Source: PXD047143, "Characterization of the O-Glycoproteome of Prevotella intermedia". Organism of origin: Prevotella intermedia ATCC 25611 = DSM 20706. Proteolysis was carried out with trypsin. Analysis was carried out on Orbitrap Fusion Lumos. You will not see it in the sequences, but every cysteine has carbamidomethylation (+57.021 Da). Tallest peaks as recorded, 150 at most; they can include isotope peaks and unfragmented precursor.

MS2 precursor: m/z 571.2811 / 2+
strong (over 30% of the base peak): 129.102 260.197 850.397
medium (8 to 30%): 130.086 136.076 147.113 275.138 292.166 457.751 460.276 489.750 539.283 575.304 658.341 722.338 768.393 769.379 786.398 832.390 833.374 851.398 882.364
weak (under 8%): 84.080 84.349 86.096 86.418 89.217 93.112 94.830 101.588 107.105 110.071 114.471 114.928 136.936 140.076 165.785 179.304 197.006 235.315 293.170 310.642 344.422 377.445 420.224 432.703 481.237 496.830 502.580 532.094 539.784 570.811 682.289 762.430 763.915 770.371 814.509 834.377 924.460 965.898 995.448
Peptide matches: {"YKQM[+15.9949]DAELK": "99%"}
Elemental formula: C49H80N12O17S | Precursor mass error: -0.8 ppm | Intensity explained: 76% | Cleavages seen: 7 of 8 | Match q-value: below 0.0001 | Protein: DNA-directed RNA polymerase subunit beta (rpoB, A0A2D3LHQ5) | Position in protein: 1005-1013 | Protein's organism: Prevotella intermedia | Precursor neutral mass: 1140.548 Da | Order taken from the database: A6-E7
Peak assignments:
mz,ion
147.11,y(1) +K
260.20,y(2) +L
460.28,y(4) +AE
575.30,y(5) +D
722.34,y(6) +M[+15.9949]
850.40,y(7) +Q
489.75,y(8)++ +K
292.17,b(2) +YK
420.22,b(3) +Q
682.29,b(5) +M[+15.9949]D
882.36,b(7) +AE
995.45,b(8) +L
129.10,y(1)-H2O
130.09,y(1)-NH3
658.34,y(6)-CH4SO
786.40,y(7)-CH4SO
832.39,y(7)-H2O
833.37,y(7)-NH3
457.75,y(8)-CH4SO++
481.24,y(8)-NH3++
275.14,b(2)-NH3
539.28,prec-CH4SO++
84.08,K-NH3 immonium
86.10,L/I immonium
136.08,Y immonium
293.17,b(2) iso1
539.78,prec-CH4SO++ iso1
834.38,y(7)-NH3 iso1
851.40,y(7) iso1